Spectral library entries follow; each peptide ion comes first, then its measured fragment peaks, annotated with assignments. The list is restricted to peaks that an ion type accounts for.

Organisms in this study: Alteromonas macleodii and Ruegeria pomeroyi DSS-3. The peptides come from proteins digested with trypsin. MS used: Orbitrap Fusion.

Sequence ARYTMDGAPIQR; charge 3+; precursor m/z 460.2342
158.09	5	y1-NH3
173.06	4	internal DG
175.12	29	y1
183.15	17	internal PI-CO
211.12	10	b2-NH3
211.14	5	internal PI
226.12	4	internal GAP
228.15	5	b2
242.15	4	internal IQ
247.07	2	internal MD
257.16	43	y4^2
286.15	14	y2-NH3
303.18	27	y2
304.10	15	internal MDG
312.15	2	b5^2
339.20	6	internal PIQ
399.24	3	y3-NH3
416.26	42	y3
464.26	5	a4
474.25	4	b4-H2O
492.26	13	b4
496.29	9	y4-NH3
513.31	100	y4
584.35	3	y5
595.30	4	a5
623.30	5	b5
641.37	8	y6
738.32	21	b6
756.40	5	y7
767.35	3	a7
795.34	41	b7
838.38	16	a8
866.38	7	b8
Conf.: 0.99

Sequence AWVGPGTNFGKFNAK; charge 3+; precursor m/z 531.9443
159.09	24	imm. W
200.14	9	y2-H2O
201.12	15	y2-NH3
212.10	9	internal GPG
218.15	34	y2
230.13	64	a2
258.12	100	b2
332.19	11	y3
479.26	18	y4
581.80	10	y11-H2O^2
582.30	14	y11-H2O^2+i
590.81	36	y11^2
610.32	9	y12-H2O^2
610.81	9	y12-H2O^2+i
619.32	37	y12^2
664.38	21	y6
811.45	15	y7
925.48	15	y8
1083.55	17	y10
Conf.: 0.99

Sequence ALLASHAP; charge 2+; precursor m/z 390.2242
157.13	100	a2
185.13	36	b2
187.11	5	y2
278.12	12	internal ASH-H2O
296.14	45	internal ASH
298.21	3	b3
324.17	9	y3
367.17	36	internal ASHA
409.22	17	internal LASH
411.20	9	y4
482.24	14	y5
595.32	11	y6
Conf.: 0.85
Other candidates: LALASHAP, 0.15